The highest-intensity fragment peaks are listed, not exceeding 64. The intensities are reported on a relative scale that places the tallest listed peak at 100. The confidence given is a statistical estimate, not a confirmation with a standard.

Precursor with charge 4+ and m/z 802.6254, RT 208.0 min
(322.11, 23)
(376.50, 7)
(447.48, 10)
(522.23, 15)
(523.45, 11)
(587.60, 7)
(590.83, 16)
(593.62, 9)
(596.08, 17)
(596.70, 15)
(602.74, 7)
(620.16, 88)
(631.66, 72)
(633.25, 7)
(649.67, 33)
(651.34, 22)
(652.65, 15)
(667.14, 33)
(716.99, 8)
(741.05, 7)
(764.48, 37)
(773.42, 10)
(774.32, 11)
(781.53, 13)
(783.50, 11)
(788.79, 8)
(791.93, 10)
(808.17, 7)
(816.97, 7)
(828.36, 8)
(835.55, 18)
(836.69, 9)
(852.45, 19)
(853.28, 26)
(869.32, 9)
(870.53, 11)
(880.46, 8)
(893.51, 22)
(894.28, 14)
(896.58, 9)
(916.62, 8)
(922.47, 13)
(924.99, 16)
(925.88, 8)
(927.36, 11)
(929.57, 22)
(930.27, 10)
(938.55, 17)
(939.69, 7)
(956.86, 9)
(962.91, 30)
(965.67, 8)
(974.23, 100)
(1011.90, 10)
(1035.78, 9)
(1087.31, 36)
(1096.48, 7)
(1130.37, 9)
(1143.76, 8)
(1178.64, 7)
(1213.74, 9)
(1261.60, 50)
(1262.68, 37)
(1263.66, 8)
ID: (+229.16)-RLSLES(+79.97)EGANEGAT(+79.97)AAPELSALEEAFR [more likely than not]; or (+229.16)-RLS(+79.97)LESEGANEGAT(+79.97)AAPELSALEEAFR [less likely]; or (+229.16)-RLS(+79.97)LES(+79.97)EGANEGATAAPELSALEEAFR [less likely]
Source protein: Tubulin polymerization-promoting protein (Tppp, Q7TQD2) | Protein positions: 29-55 | Precursor neutral mass: 3206.472 Da
Ion assignments, assuming the first: y(2) (322.11) | y(4) (522.23) | y(11)^2 (631.66) | y(5)-H2O (633.25) | y(5) (651.34) | y(12)^2 (667.14) | y(6) (764.48) | y(16)-H3PO4^2 (808.17) | y(7) (835.55) | y(7) M+1 (836.69) | y(8) (922.47) | b(16)-H3PO4^2 (924.99) | b(15)-H2O^2 or y(18)-H3PO4^2 (929.57) | b(15)^2 (938.55) | b(16)^2 (974.23) | y(9) (1035.78) | b(18)^2 (1087.31) | a(7) (1096.48) | b(19)^2 (1143.76) | b(21)-H2O^2 (1213.74) | y(11) (1261.60) | y(11) M+1 (1262.68)

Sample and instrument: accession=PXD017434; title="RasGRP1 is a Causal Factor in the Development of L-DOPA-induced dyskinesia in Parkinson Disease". The sample was sourced from Mus musculus. The sample: material: striatum; treatment: L-DOPA; extract: phosphopeptide enrichment (Fe-NTA). The proteins were cleaved with trypsin. The mass spectrometer used was Orbitrap Fusion, with CID as the fragmentation method. Fragments were measured at unit resolution, so match them within 0.5 m/z.